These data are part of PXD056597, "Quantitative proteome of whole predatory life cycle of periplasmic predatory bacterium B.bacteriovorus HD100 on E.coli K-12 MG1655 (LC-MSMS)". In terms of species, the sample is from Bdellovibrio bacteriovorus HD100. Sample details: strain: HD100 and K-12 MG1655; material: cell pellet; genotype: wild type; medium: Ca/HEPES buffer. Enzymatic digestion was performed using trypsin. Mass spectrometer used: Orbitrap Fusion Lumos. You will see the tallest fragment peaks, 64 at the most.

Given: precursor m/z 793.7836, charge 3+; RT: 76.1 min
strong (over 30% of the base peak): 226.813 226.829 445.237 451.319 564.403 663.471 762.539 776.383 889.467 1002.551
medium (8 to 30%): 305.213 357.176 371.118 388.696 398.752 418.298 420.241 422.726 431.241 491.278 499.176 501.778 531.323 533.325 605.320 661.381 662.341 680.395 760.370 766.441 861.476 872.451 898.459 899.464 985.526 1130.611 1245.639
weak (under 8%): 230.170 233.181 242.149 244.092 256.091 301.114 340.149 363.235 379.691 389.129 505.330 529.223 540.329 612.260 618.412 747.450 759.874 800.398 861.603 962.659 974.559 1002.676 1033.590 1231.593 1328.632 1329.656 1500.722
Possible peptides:
* [TMTpro]-DANGNILQDGDTVVVIK[TMTpro] (prob. 99%)
Mods: a TMTpro tag on the N-terminus and a TMTpro tag on K17; Monoisotopic mass: 2378.3302 Da; Precursor mass error: -0.5 ppm; Cleavages seen: 15 of 16; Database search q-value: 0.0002; Protein: Alkylphosphonate utilization operon protein (phnA, Q6MJW4); Residues: 51-67; Taxon: Bdellovibrio bacteriovorus
Fragment assignments: b6 (889.467), y1 (451.319), y2 (564.403), b5 (776.383), y3 (663.471), b7 (1002.551), y4 (762.539), b8 (1130.611), b3 (605.320), y10-H2O++ (680.395), b4 (662.341), b1 (420.241), LQD internal (357.176), a6 (861.476), b2 (491.278), b9 (1245.639), whole tag (305.213), b7-NH3 (985.526), y5 (861.603), DGDT internal (389.129), a7 (974.559), QDG internal (301.114), QD internal (244.092), LQ internal (242.149), y6 (962.659), b12-H2O (1500.722)